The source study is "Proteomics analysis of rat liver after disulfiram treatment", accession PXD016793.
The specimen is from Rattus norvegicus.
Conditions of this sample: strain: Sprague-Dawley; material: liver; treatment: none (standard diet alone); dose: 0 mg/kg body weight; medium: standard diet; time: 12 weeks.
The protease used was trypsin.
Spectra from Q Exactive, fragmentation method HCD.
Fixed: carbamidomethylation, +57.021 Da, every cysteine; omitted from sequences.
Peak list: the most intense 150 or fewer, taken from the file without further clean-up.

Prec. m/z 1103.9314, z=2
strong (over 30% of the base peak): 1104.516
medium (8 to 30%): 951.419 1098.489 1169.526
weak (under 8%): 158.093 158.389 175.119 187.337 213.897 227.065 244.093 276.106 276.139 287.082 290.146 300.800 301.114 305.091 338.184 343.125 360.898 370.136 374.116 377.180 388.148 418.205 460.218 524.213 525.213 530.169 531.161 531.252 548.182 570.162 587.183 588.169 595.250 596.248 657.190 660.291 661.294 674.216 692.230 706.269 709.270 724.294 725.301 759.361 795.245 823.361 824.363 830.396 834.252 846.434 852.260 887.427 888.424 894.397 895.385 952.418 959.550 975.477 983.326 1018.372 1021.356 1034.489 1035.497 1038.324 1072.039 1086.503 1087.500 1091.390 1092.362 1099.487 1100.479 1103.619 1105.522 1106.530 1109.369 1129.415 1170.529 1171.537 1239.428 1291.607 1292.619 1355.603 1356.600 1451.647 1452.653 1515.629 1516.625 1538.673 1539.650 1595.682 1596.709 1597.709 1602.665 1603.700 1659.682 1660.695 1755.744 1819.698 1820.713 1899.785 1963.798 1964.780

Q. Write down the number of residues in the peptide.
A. Residues: 20.

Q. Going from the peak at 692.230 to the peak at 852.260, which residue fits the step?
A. The match is cysteine (C) with carbamidomethylation: gap 160.030, residue mass 160.031.

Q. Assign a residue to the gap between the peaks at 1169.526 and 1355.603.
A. The separation is 186.077, consistent with tryptophan (W) at residue mass 186.079.

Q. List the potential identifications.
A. DQGSCGSCWAFGAVEAM(+15.99)SDR
Reliability: 0.99

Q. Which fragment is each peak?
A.
158.093: y1-NH3
175.119: y1
227.065: b2-NH3
244.093: b2
287.082: int(GSC-H2O)
290.146: y2
301.114: b3
305.091: int(GSC)
370.136: b4-H2O
377.180: y3
388.148: b4
460.218: y4-CH4SO
524.213: y4
525.213: y4 isotope
530.169: b5-H2O
531.252: y5-CH4SO
548.182: b5
587.183: b6-H2O
588.169: b6-NH3
595.250: y5
596.248: y5 isotope
660.291: y6-CH4SO
661.294: y6-CH4SO isotope
674.216: b7-H2O
692.230: b7
724.294: y6
725.301: y6 isotope
759.361: y7-CH4SO
823.361: y7
824.363: y7 isotope
830.396: y8-CH4SO
834.252: b8-H2O
852.260: b8
887.427: y9-CH4SO
888.424: y9-CH4SO isotope
894.397: y8
951.419: y9
952.418: y9 isotope
1034.489: y10-CH4SO
1035.497: y10-CH4SO isotope
1098.489: y10
1099.487: y10 isotope
1105.522: y11-CH4SO
1106.530: y11-CH4SO isotope
1109.369: b10
1169.526: y11
1170.529: y11 isotope
1171.537: y11 2nd isotope
1239.428: b11-NH3
1291.607: y12-CH4SO
1292.619: y12-CH4SO isotope
1355.603: y12
1356.600: y12 isotope
1515.629: y13
1516.625: y13 isotope
1538.673: y14-CH4SO
1595.682: y15-CH4SO
1602.665: y14
1659.682: y15
1660.695: y15 isotope
1899.785: y18-CH4SO

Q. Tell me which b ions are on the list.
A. b2, b3, b4, b5, b7, b8 and b10.

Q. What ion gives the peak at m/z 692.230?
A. The annotation at m/z 692.230 is b7, which stands for the first 7 residues (DQGSCGS), charge 1+.

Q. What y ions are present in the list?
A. y1, y2, y3, y4, y5, y6, y7, y8, y9, y10, y11, y12, y13, y14 and y15.